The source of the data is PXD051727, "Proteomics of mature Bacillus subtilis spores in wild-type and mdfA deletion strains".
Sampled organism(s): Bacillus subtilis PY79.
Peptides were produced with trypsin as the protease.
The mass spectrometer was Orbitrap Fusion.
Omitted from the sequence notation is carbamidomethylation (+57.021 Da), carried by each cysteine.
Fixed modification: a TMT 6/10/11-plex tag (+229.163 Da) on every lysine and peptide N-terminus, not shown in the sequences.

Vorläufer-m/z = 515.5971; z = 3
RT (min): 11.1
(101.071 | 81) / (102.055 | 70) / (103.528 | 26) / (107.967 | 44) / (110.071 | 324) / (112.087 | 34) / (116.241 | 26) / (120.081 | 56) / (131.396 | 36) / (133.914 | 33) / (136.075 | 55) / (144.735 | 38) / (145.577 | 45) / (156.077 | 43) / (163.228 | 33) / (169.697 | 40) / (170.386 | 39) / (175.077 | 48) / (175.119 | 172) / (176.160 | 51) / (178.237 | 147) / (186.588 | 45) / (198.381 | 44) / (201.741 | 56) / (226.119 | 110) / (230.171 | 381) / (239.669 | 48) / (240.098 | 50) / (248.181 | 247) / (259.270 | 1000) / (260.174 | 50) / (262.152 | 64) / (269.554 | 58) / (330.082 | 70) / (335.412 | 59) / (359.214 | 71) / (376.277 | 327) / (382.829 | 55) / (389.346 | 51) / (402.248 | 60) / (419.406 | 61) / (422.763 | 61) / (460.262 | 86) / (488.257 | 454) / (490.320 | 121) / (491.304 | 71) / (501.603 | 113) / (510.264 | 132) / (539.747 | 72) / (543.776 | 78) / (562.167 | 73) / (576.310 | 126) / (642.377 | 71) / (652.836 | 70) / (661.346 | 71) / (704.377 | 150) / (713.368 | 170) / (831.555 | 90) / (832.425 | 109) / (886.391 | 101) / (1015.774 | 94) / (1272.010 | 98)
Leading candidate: EEPQQQNTVSR, probability 90%
Mods: only the fixed ones; Formula: C60[13C]4H106N19[15N]O24; Matched intensity: 29%; Bond coverage: 7 of 10; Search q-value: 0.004; Observed mass: 1543.769 Da; Residues whose order the peaks leave open: P3-Q4, N7-V9
Ion assignments: 101.071 (Q immonium), 102.055 (E immonium), 112.087 (R-NH3 immonium), 175.119 (y1), 230.171 (tag ion), 262.152 (y2), 359.214 (b1), 460.262 (a2), 488.257 (b2), 576.310 (y5), 704.377 (y6), 713.368 (b4), 832.425 (y7)